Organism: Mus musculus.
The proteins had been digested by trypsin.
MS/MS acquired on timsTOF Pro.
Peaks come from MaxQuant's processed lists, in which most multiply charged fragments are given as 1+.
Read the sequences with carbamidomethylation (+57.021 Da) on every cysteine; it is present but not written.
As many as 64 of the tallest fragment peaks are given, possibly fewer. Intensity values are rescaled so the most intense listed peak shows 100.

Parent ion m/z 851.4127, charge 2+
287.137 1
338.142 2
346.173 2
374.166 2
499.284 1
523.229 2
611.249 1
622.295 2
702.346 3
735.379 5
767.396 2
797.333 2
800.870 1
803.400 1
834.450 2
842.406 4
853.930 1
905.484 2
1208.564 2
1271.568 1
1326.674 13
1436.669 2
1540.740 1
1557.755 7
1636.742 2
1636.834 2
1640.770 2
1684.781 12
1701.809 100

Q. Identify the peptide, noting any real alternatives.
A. SGHTNNWAVLVCTSR
Match confidence: secure, 99%
Other candidates: none

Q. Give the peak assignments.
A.
- prec, 1701.809
- y13, 1557.755
- y6, 735.379
- prec-H2O(2+), 842.406
- y12-NH3(2+), 702.346
- y4, 523.229
- y8, 905.484
- y7, 834.450
- b7, 797.333
- y5, 622.295
- y3-NH3, 346.173
- b6, 611.249
- y13-NH3, 1540.740

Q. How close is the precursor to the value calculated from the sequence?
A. Calculated m/z: 851.4099; error: +3.3 ppm.

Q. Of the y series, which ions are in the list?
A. y4, y5, y6, y7, y8 and y13.

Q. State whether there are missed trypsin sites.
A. No site was missed.